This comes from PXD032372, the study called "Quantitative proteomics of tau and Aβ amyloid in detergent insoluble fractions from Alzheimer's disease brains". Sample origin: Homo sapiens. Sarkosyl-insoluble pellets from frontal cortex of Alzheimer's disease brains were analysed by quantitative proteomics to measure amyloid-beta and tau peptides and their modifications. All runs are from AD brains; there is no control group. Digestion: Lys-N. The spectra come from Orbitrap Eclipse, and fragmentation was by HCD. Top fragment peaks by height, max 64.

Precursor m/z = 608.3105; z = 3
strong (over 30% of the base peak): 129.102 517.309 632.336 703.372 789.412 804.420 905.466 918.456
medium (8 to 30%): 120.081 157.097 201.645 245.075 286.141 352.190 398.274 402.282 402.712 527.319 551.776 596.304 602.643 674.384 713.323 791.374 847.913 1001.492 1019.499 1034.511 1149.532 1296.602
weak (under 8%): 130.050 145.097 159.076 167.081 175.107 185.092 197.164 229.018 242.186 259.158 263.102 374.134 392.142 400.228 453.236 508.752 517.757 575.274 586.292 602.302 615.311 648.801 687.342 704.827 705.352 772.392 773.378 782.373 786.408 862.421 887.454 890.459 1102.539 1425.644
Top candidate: KLGVEFDETTADDRKV - 0.99
Modified residues: none | Elemental formula: C78H127N21O29 | Calculated monoisotopic mass: 1821.9109 Da | Error: -0.7 ppm | Intensity explained: 91% | Backbone bonds with an ion: 12 of 15 | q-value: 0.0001 | Species: Homo sapiens | Precursor neutral mass: 1821.910 Da
Peak labels: 120.081: imm(F), 129.102: internal-GV-28, 157.097: internal-GV, 201.645: y3^2, 242.186: b2, 245.075: internal-DE, 259.158: y4^2, 263.102: internal-FD, 286.141: internal-GVE, 352.190: y6^2, 374.134: internal-EFD-18, 392.142: internal-EFD, 398.274: b4, 400.228: internal-DRK, 402.282: y3, 402.712: y7^2, 453.236: y8^2, 508.752: y9-18^2, 517.309: y4, 517.757: y9^2, 527.319: b5, 551.776: b10-18^2, 575.274: y10^2, 596.304: b11^2, 602.302: precursor-18^3, 615.311: y5-17, 632.336: y5, 648.801: y11^2, 674.384: b6, 703.372: y6, 713.323: y12^2, 772.392: b7-17, 782.373: y14-18^2, 786.408: y7-18, 789.412: b7, 791.374: y14^2, 804.420: y7, 847.913: y15^2, 887.454: y8-18, 890.459: a8, 905.466: y8, 918.456: b8, 1001.492: b9-18, 1019.499: b9, 1034.511: y9, 1102.539: b10-18, 1149.532: y10, 1296.602: y11, 1425.644: y12